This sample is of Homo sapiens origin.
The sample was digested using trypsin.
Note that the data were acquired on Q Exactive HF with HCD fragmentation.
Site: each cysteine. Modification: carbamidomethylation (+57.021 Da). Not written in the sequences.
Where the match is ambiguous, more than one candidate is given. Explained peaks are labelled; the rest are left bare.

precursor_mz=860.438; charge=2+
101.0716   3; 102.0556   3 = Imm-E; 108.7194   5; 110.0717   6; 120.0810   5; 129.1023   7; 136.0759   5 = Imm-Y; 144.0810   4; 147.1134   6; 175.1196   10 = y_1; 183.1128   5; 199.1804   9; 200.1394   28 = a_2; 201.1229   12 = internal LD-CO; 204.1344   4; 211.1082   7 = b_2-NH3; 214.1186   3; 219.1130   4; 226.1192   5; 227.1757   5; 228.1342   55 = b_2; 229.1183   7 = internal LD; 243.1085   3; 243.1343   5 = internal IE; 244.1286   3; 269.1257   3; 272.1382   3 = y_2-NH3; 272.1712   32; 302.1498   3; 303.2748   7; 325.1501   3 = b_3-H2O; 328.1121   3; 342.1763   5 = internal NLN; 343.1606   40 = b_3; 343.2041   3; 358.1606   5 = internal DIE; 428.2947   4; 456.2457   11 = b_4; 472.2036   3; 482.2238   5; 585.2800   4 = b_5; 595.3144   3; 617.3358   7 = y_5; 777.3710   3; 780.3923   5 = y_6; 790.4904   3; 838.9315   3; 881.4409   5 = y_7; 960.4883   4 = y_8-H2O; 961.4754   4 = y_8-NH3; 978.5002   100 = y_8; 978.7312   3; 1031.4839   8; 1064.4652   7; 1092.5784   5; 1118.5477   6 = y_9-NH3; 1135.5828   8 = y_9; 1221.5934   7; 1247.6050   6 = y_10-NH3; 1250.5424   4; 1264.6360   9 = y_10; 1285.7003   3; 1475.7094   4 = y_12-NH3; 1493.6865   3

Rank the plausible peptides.
NLDIER(cit)PTYTNLNR (90%)

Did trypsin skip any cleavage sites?
No site was missed.

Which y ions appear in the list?
y1, y5, y6, y7, y8, y9 and y10.